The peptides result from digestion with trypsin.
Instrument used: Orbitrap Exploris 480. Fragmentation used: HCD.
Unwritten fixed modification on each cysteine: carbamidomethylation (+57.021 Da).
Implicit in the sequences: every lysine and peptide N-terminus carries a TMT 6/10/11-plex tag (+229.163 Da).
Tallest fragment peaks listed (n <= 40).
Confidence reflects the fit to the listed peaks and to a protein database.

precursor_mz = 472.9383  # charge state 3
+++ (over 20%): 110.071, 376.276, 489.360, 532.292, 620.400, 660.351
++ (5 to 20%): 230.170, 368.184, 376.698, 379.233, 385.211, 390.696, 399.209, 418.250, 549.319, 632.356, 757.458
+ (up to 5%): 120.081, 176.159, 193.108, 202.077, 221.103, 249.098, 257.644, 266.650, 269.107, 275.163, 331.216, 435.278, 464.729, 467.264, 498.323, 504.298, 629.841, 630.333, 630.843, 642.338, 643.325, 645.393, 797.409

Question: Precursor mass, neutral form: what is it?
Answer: Taking the proton mass 1.00728 off the m/z and then multiplying by 3 gives 1415.793 Da.

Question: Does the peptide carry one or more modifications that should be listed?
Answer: The answer is no.

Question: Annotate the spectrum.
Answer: {"y1 +K": 376.276, "y2 +L": 489.360, "y3 +M": 620.400, "y4 +H": 757.458, "y4²⁺": 379.233, "b1 +T": 331.216, "b2 +S": 418.250, "b3 +N": 532.292, "b4 +Q": 660.351, "b5 +H": 797.409, "b5²⁺": 399.209, "b6²⁺ +M": 464.729, "b4-H2O": 642.338, "b4-NH3": 643.325, "b5-NH3²⁺": 390.696, "a3": 504.298, "a4": 632.356, "precursor-NH3³⁺": 467.264, "int. HM": 269.107, "imm(H)": 110.071, "whole tag": 230.170}

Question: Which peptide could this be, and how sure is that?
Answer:
  TSNQHMLK, probability 0.99